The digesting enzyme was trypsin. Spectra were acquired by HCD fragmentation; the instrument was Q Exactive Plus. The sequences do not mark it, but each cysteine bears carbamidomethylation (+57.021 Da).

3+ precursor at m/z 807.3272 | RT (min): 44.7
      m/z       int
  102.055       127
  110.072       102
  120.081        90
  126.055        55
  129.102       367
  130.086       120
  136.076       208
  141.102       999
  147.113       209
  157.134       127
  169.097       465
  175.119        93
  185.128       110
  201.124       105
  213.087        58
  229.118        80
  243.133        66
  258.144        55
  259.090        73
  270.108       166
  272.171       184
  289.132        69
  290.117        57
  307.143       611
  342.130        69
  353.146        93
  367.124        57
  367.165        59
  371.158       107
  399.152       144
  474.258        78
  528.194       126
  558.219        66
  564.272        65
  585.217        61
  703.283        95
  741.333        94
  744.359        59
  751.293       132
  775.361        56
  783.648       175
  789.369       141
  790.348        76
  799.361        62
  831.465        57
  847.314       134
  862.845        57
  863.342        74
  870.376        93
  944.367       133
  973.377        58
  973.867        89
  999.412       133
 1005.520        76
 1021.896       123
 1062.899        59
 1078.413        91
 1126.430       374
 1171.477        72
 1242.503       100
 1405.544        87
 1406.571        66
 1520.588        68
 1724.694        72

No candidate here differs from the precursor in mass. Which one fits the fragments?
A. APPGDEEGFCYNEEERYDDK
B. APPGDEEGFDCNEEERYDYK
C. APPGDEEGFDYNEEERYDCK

Best fit: C
Per candidate, the matched b and y ions number 6 for A, 9 for B and 12 for C.

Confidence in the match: near certain
Labelled peaks: a(2) 141.102 | y(2) 307.143 | b(2) 169.097 | y(18)^2 1126.430 | y(1)-H2O 129.102 | y(1) 147.113 | Y immonium 136.076 | y(19)^3 783.648 | internal PGD 270.108 | internal PGDE 399.152 | y(7) 999.412 | y(18)^3 751.293 | E immonium 102.055 | internal PGDEE 528.194 | y(1)-NH3 130.086 | y(9) 1242.503 | y(10)^2 703.283 | y(5) 741.333 | y(6) 870.376 | F immonium 120.081 | y(13)^2 13C 863.342 | internal EE 259.090 | y(13) 1724.694 | y(2)-H2O 289.132 | y(11) 1520.588 | internal PGDEEG 585.217 | y(13)^2 862.845 | y(2)-NH3 290.117